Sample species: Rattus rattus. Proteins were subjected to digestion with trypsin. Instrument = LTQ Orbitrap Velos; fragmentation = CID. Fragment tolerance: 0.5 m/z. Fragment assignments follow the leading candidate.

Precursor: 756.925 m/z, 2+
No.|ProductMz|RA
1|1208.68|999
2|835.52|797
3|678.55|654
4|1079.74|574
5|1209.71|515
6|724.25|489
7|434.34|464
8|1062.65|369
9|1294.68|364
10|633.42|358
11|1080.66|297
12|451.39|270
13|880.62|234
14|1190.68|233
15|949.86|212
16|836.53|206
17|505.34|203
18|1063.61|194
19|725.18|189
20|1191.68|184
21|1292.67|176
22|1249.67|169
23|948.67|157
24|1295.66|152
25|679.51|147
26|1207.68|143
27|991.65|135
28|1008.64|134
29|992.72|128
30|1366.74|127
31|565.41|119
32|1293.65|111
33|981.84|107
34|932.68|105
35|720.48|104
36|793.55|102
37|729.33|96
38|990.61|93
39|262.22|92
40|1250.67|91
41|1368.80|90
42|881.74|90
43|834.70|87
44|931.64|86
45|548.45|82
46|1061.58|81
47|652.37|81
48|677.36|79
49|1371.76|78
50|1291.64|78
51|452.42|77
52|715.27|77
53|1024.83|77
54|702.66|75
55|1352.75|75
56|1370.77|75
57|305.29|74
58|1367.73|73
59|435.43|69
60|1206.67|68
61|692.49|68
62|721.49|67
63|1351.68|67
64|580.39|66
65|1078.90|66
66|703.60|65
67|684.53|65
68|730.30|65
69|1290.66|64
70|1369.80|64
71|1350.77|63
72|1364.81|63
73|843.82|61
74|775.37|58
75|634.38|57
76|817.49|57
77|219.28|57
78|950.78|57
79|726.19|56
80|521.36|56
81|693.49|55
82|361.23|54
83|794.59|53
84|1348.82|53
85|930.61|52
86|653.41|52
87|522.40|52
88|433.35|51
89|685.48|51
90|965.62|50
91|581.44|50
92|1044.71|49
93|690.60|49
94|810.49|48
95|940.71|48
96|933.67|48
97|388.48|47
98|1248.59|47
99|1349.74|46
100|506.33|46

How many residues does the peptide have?
It has 8 residues.

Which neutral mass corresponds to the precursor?
(m/z − 1.00728) × 2 = 1511.835 Da.

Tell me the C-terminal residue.
K = lysine.

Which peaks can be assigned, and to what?
451.39 [y1+] | 565.41 [y2+] | 678.55 [y3+] | 793.55 [y4+] | 880.62 [y5+] | 1008.64 [y6+] | 1079.74 [y7+] | 434.34 [b1+] | 505.34 [b2+] | 633.42 [b3+] | 720.48 [b4+] | 835.52 [b5+] | 948.67 [b6+] | 1062.65 [b7+] | 433.35 [y1-H2O+] | 548.45 [y2-NH3+] | 990.61 [y6-H2O+] | 991.65 [y6-NH3+] | 817.49 [b5-H2O+] | 930.61 [b6-H2O+] | 931.64 [b6-NH3+] | 1044.71 [b7-H2O+] | 692.49 [a4+] | 435.43 [b1+ iso1] | 452.42 [y1+ iso1] | 506.33 [b2+ iso1] | 634.38 [b3+ iso1] | 679.51 [y3+ iso1] | 794.59 [y4+ iso1] | 836.53 [b5+ iso1] | 881.74 [y5+ iso1] | 1063.61 [b7+ iso1] | 1080.66 [y7+ iso1]

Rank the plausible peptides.
[+304.2054]-EAQSDLNK[+304.2054]
How sure: 99%